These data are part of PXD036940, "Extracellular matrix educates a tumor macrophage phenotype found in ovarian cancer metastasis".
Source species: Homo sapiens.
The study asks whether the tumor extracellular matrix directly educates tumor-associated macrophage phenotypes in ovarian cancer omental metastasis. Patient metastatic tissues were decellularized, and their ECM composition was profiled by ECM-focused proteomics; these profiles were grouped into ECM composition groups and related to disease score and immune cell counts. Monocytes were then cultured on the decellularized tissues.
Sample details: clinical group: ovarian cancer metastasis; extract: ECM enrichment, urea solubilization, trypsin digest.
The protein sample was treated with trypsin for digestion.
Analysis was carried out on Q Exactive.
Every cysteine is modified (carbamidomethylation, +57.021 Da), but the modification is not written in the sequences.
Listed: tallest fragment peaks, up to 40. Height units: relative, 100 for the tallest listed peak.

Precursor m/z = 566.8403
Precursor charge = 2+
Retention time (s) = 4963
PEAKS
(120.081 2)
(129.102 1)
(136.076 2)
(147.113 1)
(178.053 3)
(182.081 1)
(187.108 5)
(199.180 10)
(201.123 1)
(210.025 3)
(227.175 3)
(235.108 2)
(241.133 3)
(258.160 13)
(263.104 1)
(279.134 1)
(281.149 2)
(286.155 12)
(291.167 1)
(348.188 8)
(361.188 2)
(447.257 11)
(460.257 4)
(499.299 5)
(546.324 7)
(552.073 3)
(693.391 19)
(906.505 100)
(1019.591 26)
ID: ILGGVFVVGSGK (99%)
PTMs: none | Formula: C53H89N13O14 | Theoretical neutral mass: 1131.6652 Da | Mass error: +0.8 ppm | Matched intensity: 78% | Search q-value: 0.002 | Protein match: Peroxiredoxin-like 2A (PRXL2A, Q9BRX8) | Protein positions: 180-191 | Taxon: Homo sapiens | Peptide ends: one end was not made by the enzyme | Order not fixed by the main ion series: G3-V5, S10-G11
Matched peaks: 147.113 [y1+] | 291.167 [y3+] | 348.188 [y4+] | 447.257 [y5+] | 546.324 [y6+] | 693.391 [y7+] | 906.505 [y10+] | 1019.591 [y11+] | 227.175 [b2+] | 129.102 [y1-H2O+] | 187.108 [y2-NH3+] | 199.180 [a2+] | 361.188 [internal GGVF] | 120.081 [imm(F)]